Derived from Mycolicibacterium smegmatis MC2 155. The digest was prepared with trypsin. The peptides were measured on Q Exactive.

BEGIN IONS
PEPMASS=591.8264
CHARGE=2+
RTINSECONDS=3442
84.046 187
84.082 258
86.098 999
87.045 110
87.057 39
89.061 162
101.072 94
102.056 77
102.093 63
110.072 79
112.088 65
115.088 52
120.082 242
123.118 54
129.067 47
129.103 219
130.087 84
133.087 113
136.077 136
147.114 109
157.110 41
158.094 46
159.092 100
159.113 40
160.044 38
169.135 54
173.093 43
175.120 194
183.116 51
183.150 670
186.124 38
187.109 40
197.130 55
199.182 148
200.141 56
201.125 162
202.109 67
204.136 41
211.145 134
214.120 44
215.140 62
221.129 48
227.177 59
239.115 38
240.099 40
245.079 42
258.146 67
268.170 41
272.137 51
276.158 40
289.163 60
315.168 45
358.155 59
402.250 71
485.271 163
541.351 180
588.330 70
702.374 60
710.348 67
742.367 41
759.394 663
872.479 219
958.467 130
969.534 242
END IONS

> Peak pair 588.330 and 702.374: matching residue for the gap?
Observed difference: 114.044. Matching residue: asparagine (N). Residue mass: 114.043.

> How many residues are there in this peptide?
11 amino acid residues.

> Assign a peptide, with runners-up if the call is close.
- GGVPIGNWLNR (0.99)

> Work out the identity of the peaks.
86.098 → imm(L/I)
87.057 → a2+
112.088 → imm(R-NH3)
157.110 → y1-H2O+
158.094 → y1-NH3+
159.092 → imm(W)
175.120 → y1+
186.124 → a3+
214.120 → b3+
268.170 → int(PIG)
272.137 → y2-NH3+
289.163 → y2+
358.155 → int(GNW)
402.250 → y3+
485.271 → y8++
588.330 → y4+
702.374 → y5+
742.367 → y6-NH3+
759.394 → y6+
872.479 → y7+
969.534 → y8+

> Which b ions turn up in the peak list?
b3.

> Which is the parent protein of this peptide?
UPF0182 protein MSMEG_1959/MSMEI_1915 (MSMEG_1959, A0QTT7), residues 535 to 545.

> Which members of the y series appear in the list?
y1, y2, y3, y4, y5, y6, y7 and y8.

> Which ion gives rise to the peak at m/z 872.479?
The peak at m/z 872.479 belongs to y7+, i.e. the last 7 residues (IGNWLNR), charge 1+.